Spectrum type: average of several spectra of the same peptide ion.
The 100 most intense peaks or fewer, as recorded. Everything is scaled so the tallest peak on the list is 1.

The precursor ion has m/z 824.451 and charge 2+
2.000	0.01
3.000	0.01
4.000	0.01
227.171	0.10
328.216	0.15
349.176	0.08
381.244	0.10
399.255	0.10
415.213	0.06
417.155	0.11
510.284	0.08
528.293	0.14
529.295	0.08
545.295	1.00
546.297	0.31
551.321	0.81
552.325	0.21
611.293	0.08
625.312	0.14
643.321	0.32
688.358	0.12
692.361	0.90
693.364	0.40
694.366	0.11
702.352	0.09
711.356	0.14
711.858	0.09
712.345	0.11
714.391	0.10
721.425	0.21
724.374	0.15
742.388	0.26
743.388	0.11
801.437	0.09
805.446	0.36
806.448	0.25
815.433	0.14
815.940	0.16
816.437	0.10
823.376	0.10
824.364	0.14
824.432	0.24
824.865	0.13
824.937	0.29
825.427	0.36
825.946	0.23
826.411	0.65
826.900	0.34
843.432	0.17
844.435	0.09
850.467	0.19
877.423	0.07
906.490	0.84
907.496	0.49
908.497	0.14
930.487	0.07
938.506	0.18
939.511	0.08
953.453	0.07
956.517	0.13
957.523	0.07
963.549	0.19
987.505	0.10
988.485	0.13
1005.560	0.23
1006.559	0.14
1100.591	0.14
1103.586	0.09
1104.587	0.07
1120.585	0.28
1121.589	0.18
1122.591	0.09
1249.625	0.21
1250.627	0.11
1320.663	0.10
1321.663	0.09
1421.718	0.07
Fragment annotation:
227.171	b2
328.216	b3
349.176	y3
381.244	b4-18
399.255	b4
415.213	internal LTAE
417.155	internal TAED
510.284	b5-18
528.293	b5
529.295	b5 M+1
545.295	y5
546.297	y5 M+1
625.312	y11^2
643.321	b6
692.361	y6
693.364	y6 M+1
694.366	y6 M+2
702.352	y13-18^2
711.356	y13^2
711.858	y13^2 M+1
714.391	a7
724.374	b7-18
742.388	b7
743.388	b7 M+1
805.446	y7
806.448	y7 M+1
815.433	precursor-18^2
815.940	precursor-18^2 M+1
816.437	precursor-18^2 M+2
824.432	precursor^2
824.937	precursor^2 M+1
825.427	precursor^2 M+2
843.432	b8
844.435	b8 M+1
906.490	y8
907.496	y8 M+1
908.497	y8 M+2
938.506	b9-18
939.511	b9-18 M+1
956.517	b9
957.523	b9 M+1
1005.560	y9
1006.559	y9 M+1
1103.586	b10
1104.587	b10 M+1
1120.585	y10
1121.589	y10 M+1
1122.591	y10 M+2
1249.625	y11
1250.627	y11 M+1
1320.663	y12
1321.663	y12 M+1
1421.718	y13
Top hit: LLTAEDVTLFPVSSR
ID confidence: 0.99
Other contenders: none found
Mods: none
Monoisotopic mass: 1646.8879 Da
Backbone bonds with an ion: 10 of 14

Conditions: Sample organism: Zea mays. The spectra were recorded with CID fragmentation.